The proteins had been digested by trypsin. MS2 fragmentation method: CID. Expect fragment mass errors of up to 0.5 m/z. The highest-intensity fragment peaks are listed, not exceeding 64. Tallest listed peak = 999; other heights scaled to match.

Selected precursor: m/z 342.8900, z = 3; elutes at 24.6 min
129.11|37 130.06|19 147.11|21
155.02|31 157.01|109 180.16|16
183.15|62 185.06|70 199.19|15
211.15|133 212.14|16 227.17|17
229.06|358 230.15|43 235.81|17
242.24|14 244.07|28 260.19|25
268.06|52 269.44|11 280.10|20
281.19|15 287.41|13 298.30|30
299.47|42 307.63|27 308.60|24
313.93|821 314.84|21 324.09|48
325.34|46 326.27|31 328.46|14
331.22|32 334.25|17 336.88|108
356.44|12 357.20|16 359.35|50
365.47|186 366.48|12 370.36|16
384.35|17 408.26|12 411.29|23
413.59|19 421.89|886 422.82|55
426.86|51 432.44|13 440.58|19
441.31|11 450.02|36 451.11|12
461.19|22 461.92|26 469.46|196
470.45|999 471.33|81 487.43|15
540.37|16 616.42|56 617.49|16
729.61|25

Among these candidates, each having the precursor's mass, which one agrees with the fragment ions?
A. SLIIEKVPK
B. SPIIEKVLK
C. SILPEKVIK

Answer: B, SPIIEKVLK.

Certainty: high, 99%
Peak labels: 129.11 (y1-H2O), 147.11 (y1), 157.01 (a2), 185.06 (b2), 260.19 (y2), 280.10 (b3-H2O), 298.30 (b3), 313.93 (y8(3+)), 336.88 (p-H2O(3+)), 359.35 (y3), 365.47 (y6(2+)), 411.29 (b4), 421.89 (y7(2+)), 470.45 (y8(2+)), 616.42 (y5), 617.49 (y5 isotope), 729.61 (y6)